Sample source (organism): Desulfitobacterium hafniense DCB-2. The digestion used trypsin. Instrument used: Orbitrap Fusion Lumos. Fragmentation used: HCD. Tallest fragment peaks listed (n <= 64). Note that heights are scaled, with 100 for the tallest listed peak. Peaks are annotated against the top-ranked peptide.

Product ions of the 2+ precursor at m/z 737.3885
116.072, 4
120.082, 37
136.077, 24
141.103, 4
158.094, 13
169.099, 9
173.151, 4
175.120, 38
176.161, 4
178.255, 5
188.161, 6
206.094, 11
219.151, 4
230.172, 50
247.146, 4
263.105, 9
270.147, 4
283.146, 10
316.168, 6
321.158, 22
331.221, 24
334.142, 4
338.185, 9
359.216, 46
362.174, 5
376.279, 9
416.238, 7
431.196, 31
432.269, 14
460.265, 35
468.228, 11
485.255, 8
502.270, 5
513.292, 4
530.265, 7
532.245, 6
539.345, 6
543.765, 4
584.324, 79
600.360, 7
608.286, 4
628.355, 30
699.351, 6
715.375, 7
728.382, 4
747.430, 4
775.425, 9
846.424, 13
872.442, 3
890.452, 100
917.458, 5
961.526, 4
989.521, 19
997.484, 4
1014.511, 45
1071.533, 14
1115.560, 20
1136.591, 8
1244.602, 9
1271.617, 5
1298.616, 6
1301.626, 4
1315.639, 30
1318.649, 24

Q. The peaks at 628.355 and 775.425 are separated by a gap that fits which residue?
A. A residue mass of 147.068, that of phenylalanine (F), matches the observed gap of 147.070.

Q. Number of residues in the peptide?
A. Residue count: 10.

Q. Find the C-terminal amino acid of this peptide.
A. R, that is, arginine.

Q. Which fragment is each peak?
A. 120.082 (immonium F); 136.077 (immonium Y); 141.103 (PA-CO internal); 158.094 (y(1)-NH3); 169.099 (PA internal); 175.120 (y(1)); 219.151 (VF-CO internal); 230.172 (tag ion); 247.146 (VF internal); 263.105 (FD internal); 270.147 (TPA internal); 316.168 (PAF internal); 321.158 (y(2)-NH3); 331.221 (a(1)); 334.142 (AFD internal); 338.185 (y(2)); 359.216 (b(1)); 362.174 (FDV internal); 431.196 (PAFD internal); 432.269 (a(2)); 460.265 (b(2)); 468.228 (y(3)-NH3); 485.255 (y(3)); 530.265 (PAFDV internal); 584.324 (y(4)); 600.360 (a(4)); 628.355 (b(4)); 699.351 (y(5)); 728.382 (p-H2O++); 747.430 (a(5)); 775.425 (b(5)); 846.424 (y(6)); 872.442 (b(6)-H2O); 890.452 (b(6)); 917.458 (y(7)); 961.526 (a(7)); 989.521 (b(7)); 997.484 (y(8)-NH3); 1014.511 (y(8)); 1115.560 (y(9)); 1136.591 (b(8))

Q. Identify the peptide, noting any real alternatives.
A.
* [TMT6plex]-ETPAFDVFYR, probability 0.99

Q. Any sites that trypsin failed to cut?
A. The peptide contains none.

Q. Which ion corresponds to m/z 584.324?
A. m/z 584.324 is due to y(4), that is, the last 4 residues (VFYR), charge 1+.

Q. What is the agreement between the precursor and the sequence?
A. Computed m/z 737.3824, giving +8.3 ppm error.

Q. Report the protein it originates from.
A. DEAD/DEAH box helicase domain protein (Dhaf_0631, B8FV51), residues 1271 to 1280.